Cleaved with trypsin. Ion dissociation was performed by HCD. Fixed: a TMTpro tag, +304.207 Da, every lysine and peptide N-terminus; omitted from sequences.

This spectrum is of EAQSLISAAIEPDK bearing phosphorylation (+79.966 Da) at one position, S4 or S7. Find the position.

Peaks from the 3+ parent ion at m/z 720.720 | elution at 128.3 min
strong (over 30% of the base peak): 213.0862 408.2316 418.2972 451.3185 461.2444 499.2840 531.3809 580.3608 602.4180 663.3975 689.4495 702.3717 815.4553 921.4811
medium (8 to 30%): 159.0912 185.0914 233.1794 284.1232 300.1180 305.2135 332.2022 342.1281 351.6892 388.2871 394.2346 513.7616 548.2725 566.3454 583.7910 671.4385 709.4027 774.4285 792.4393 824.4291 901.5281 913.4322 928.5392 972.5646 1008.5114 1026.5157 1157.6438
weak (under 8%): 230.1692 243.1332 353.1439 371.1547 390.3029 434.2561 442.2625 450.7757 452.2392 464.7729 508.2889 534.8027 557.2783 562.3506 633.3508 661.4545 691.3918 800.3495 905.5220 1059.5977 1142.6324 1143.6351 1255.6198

Modification at S4 explains b4 at 800.3495, b5 at 913.4322 and b6 at 1026.5157; modification at S7 does not. It sits on S4: EAQS[Phospho]LISAAIEPDK.

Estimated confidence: very high, 99%
Explained peaks:
305.2135: tag ion
332.2022: y3²⁺
342.1281: internal-EPD
434.2561: b1
451.3185: y1
566.3454: y2
633.3508: b3
663.3975: y3
702.3717: b4-H3PO4
774.4285: y4-H2O
792.4393: y4
800.3495: b4
815.4553: b5-H3PO4
905.5220: y5
913.4322: b5
928.5392: b6-H3PO4
1008.5114: b6-H2O
1026.5157: b6
1157.6438: b9-H3PO4
1255.6198: b9